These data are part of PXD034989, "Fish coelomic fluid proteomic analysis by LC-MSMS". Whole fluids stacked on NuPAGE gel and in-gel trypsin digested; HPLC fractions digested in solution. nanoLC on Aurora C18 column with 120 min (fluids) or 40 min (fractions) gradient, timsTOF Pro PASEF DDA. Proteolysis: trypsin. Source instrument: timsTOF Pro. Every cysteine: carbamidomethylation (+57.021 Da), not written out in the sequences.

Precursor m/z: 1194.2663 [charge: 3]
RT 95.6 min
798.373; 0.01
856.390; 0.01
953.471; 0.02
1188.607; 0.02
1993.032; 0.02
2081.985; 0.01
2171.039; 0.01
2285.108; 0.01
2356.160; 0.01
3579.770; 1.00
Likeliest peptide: LAAHADSQGENIFFSPASVSAALAALSVGAQGETHR
Match confidence: tentative, 60%
Competing matches: -
Observed mass: 3579.777 Da
Peaks accounted for: y7 798.37, parent-NH3+++ 1188.61, y21 1993.03, b23 2285.11, b24 2356.16